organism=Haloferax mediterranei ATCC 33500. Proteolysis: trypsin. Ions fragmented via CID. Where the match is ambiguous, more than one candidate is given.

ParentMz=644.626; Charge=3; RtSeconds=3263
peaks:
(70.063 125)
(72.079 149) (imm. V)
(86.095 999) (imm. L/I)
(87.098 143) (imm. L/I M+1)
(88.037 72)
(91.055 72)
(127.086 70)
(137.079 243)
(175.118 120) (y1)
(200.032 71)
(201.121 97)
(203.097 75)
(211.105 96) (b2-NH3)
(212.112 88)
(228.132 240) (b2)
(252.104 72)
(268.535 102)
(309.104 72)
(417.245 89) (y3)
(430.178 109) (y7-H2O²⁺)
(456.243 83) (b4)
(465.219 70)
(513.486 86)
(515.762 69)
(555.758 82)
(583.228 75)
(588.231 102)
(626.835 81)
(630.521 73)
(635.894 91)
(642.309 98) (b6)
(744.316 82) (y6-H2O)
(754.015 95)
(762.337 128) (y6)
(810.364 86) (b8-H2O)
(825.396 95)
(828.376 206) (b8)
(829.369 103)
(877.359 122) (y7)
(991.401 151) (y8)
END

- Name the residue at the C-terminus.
  R, arginine.

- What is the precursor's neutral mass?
  Evaluating 3 × (m/z − 1.00728) gives 1930.856 Da.

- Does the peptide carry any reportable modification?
  No, none.

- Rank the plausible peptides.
  VQIDADADLNDDDDLER
Estimated probability: 0.99
Alternative assignments: none close

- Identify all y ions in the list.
  y1, y3, y6, y7 and y8.